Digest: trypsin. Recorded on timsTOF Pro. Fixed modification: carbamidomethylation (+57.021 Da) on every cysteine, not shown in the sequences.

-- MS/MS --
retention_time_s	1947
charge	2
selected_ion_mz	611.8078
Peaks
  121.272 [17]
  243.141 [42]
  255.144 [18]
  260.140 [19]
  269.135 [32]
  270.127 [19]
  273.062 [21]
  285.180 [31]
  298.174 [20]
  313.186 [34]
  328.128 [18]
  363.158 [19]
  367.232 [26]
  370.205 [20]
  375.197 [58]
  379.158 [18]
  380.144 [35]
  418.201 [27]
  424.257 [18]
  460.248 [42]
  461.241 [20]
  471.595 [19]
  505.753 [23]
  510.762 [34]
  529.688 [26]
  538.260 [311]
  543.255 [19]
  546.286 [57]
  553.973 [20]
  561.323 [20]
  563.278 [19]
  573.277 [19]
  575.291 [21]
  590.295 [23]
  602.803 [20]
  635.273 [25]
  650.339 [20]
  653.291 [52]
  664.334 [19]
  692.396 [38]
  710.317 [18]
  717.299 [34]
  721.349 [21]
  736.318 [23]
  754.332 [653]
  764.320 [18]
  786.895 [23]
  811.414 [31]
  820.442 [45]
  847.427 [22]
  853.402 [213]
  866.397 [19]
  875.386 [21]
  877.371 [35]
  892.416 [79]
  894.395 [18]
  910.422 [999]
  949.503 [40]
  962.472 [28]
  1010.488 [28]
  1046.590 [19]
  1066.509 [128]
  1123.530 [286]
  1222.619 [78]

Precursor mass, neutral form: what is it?
With 1.00728 as the proton mass, (m/z − 1.00728) × 2 = 1221.601 Da.

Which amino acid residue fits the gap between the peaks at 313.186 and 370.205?
Observed difference: 57.019. Matching residue: glycine (G). Residue mass: 57.021.

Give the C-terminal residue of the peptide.
Arginine, i.e. R.

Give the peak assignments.
y3 at 375.197, y4 at 538.260, y5 at 653.291, y6 at 754.332, y7 at 853.402, y8 at 910.422, y10 at 1066.509, y11 at 1123.530, b4 at 313.186, b5 at 370.205, y5-H2O at 635.273, y6-H2O at 736.318, y7-H2O++ at 418.201, y8-H2O at 892.416, p-H2O++ at 602.803, internal TDY at 380.144

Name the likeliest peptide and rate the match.
VGGVGVTDYAER
Assignment confidence: confident, 99%

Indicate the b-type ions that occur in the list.
b4 and b5.

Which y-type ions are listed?
y3, y4, y5, y6, y7, y8, y10 and y11.

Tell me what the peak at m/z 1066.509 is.
m/z 1066.509 is labelled y10, which refers to the last 10 residues (GVGVTDYAER), charge 1+.